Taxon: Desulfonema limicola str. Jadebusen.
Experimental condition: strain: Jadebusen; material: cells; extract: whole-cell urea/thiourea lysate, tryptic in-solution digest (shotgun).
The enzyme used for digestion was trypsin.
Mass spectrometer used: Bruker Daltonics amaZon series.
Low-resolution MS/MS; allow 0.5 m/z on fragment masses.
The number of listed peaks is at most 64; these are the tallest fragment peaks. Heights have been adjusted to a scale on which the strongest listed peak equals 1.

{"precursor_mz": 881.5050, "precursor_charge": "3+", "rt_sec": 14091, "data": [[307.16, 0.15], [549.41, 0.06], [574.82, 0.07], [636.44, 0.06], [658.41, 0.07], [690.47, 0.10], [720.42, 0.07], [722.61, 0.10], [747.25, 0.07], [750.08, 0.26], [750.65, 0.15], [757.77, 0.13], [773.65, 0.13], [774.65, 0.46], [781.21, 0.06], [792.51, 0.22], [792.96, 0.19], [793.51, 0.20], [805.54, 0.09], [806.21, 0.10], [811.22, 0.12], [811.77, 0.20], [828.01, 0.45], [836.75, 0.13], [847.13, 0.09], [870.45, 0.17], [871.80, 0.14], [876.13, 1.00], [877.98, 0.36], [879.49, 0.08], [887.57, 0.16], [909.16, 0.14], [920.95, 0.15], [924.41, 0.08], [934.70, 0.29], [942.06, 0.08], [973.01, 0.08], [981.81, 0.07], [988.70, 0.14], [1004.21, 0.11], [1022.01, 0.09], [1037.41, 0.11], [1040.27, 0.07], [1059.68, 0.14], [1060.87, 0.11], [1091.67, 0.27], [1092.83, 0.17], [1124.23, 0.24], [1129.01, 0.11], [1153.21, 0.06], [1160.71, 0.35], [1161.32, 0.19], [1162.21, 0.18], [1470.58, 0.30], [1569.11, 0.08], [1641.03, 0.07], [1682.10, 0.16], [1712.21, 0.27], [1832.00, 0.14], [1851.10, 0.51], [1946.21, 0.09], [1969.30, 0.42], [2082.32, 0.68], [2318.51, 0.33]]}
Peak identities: y(7) at 774.65 | y(8) at 887.57 | y(9) at 988.70 | y(10) at 1059.68 | y(15) at 1569.11 | y(16) at 1682.10 | y(18)²⁺ at 920.95 | y(19) at 1969.30 | y(20) at 2082.32 | y(22) at 2318.51 | y(22)³⁺ at 773.65 | b(15)²⁺ at 792.51 | b(16)²⁺ at 828.01 | b(17)²⁺ at 877.98 | b(13)-H2O²⁺ at 658.41 | b(18)-H2O at 1851.10 | y(10) iso1 at 1060.87
Rank 1: NPIHVLESALMGAHIATIPFNVLGK - confident, 99%
Chemical formula: C121H196N32O32S | Mass error: +19.6 ppm | Explained intensity: 38% | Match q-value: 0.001 | Source protein: Probable transaldolase (fsaA, A0A975BBK4) | Location: 167-191 | Taxon: Desulfonema limicola | Measured neutral mass: 2641.493 Da | Order not shown by the fragments: N1-I3, H4-V5, S8-A9, M11-I15, P19-K25